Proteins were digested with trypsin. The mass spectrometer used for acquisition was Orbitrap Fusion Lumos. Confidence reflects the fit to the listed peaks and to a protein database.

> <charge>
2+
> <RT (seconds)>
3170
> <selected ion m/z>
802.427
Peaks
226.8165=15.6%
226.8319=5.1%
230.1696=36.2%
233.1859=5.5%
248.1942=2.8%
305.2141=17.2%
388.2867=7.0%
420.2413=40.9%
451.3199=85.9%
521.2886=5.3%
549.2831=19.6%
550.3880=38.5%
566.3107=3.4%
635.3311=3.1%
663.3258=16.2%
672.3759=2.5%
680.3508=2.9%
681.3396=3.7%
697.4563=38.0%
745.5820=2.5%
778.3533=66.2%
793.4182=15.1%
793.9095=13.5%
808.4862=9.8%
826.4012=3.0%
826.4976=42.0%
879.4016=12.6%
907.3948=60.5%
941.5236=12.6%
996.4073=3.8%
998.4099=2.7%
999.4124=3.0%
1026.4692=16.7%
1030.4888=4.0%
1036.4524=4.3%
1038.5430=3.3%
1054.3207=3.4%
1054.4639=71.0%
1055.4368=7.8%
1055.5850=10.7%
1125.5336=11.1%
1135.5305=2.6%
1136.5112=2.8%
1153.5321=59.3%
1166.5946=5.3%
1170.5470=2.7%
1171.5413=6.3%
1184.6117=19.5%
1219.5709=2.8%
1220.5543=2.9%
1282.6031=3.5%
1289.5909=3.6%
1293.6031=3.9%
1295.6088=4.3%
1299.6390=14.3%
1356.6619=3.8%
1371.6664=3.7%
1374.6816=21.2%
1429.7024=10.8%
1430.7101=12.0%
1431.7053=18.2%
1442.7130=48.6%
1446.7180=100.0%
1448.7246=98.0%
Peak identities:
451.3199	y1 +K[TMTpro]
550.3880	y2 +V
697.4563	y3 +F
826.4976	y4 +E
941.5236	y5 +D
1184.6117	y7 +EN
420.2413	b1 +[TMTpro]-D
549.2831	b2 +E
663.3258	b3 +N
778.3533	b4 +D
907.3948	b5 +E
1054.4639	b6 +F
1153.5321	b7 +V
808.4862	y4-H2O
1038.5430	y6-NH3
1166.5946	y7-H2O
1036.4524	b6-H2O
1135.5305	b7-H2O
1136.5112	b7-NH3
521.2886	a2
635.3311	a3
879.4016	a5
1026.4692	a6
1125.5336	a7
793.4182	parent-H2O++
793.9095	parent-NH3++
305.2141	cleaved tag
Interpretation: [TMTpro]-DENDEFVK[TMTpro], probability 99%
Mods: a TMTpro tag on the N-terminus and a TMTpro tag on K8; Monoisotopic mass: 1602.8386 Da; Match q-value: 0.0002; Neutral mass: 1602.839 Da; Residues whose order the peaks leave open: none